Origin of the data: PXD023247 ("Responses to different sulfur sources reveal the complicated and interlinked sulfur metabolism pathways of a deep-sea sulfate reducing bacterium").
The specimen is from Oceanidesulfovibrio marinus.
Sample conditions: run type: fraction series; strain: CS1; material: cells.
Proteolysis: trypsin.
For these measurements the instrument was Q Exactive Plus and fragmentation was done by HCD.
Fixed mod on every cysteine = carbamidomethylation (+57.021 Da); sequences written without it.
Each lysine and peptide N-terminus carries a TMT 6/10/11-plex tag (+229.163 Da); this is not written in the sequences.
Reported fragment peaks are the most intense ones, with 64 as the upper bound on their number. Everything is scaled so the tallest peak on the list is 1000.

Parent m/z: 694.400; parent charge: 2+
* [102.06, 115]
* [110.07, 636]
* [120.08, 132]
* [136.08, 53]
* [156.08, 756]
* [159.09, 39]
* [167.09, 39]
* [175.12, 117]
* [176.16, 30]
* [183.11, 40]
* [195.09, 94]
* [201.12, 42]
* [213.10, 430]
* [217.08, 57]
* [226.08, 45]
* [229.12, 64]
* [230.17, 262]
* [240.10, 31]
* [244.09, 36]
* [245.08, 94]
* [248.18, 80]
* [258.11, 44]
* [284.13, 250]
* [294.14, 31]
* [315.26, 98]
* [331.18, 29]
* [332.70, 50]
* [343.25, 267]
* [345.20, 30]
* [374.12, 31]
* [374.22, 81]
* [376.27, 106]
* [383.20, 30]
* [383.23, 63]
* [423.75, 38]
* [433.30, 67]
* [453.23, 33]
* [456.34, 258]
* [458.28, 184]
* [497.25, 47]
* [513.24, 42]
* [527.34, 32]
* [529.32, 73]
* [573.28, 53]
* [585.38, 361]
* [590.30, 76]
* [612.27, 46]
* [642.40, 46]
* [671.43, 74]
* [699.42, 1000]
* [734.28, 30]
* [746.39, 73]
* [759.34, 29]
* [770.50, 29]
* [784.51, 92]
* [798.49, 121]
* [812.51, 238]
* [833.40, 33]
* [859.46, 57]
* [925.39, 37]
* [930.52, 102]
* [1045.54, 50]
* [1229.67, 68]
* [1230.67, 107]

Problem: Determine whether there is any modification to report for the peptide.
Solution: No modification to report.

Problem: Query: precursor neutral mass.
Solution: 1386.785 Da, which is the difference m/z − 1.00728 multiplied by 2.

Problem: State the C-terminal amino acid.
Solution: Arginine, i.e. R.

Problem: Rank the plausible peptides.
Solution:
* LDAIGVPGGFGR - 0.99

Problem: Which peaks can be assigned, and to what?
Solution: 120.08 is imm(F), 175.12 is y1, 230.17 is whole tag, 315.26 is a1, 343.25 is b1, 458.28 is b2, 529.32 is b3, 573.28 is y6-NH3, 590.30 is y6, 642.40 is b4, 671.43 is a5, 699.42 is b5, 746.39 is y8, 770.50 is a6, 798.49 is b6, 930.52 is y10, 1045.54 is y11

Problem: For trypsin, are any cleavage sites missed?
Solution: No site was missed.

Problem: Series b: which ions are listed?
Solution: b1, b2, b3, b4, b5 and b6.

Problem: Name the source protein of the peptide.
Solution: Periplasmic heavy metal sensor (E8L03_14765, A0ABX6NHL0), residues 119 to 130 (not unique: other genes encoding it, 1).

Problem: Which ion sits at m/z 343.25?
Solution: The ion at m/z 343.25 is b1, corresponding to the first residue (L), charge 1+.